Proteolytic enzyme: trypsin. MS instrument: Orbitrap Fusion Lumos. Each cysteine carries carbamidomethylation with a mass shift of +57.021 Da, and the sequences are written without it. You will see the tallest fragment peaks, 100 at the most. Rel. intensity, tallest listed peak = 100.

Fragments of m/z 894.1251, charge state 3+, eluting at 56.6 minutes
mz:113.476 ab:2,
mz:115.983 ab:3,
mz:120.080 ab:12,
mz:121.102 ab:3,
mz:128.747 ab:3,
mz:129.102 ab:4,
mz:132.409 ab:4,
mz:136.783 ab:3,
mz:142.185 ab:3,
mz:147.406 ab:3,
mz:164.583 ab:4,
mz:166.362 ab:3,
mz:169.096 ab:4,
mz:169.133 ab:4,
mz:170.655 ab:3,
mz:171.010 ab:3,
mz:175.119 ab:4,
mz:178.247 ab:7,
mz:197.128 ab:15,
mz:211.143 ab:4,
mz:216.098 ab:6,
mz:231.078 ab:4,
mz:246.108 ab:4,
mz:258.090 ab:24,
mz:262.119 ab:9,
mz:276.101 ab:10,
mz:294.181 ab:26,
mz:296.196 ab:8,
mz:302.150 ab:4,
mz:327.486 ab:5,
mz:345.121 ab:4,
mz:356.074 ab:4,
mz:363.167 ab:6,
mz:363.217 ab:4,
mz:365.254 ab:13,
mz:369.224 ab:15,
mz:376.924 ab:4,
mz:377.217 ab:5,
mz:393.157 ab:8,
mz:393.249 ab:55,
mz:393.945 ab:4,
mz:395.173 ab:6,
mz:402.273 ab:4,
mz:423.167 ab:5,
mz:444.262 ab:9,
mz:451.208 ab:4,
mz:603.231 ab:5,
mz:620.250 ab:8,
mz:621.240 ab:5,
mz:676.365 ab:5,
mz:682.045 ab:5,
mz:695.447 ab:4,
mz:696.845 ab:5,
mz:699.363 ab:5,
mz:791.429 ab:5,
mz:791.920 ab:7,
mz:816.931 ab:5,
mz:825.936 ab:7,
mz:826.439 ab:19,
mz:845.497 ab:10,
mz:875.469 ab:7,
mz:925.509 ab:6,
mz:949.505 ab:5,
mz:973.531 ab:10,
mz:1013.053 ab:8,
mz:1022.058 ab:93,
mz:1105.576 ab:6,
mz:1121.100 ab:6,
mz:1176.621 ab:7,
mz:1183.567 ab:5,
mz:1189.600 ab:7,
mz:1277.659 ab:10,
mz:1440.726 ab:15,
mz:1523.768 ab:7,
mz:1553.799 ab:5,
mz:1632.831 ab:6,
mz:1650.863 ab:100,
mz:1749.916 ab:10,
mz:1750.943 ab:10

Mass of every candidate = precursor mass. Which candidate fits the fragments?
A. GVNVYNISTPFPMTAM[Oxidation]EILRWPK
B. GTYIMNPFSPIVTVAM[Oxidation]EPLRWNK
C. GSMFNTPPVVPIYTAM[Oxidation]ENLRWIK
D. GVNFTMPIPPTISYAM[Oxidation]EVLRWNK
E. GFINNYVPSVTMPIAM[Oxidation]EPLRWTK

Best fit: C
b and y ions matched to peaks: 0 for A, 0 for B, 13 for C, 0 for D and 0 for E.

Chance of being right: 98%
Identified fragments: 120.08 = imm F, 129.10 = y1-18, 169.13 = int(PV-28), 197.13 = int(PV), 211.14 = int(PI), 216.10 = int(NT), 258.09 = b3-18, 262.12 = int(FN), 276.10 = b3, 294.18 = int(PPV), 296.20 = int(PVV), 363.17 = int(FNT), 393.16 = int(MFN), 393.25 = int(PPVV), 395.17 = a4, 423.17 = b4, 620.25 = b6-18, 621.24 = b6-17, 816.93 = y13-18^2, 825.94 = y13^2, 875.47 = y14^2, 973.53 = y16^2, 1013.05 = y17-18^2, 1022.06 = y17^2, 1105.58 = y8, 1121.10 = y19-17^2, 1176.62 = y9, 1277.66 = y10, 1440.73 = y11, 1553.80 = y12, 1650.86 = y13, 1749.92 = y14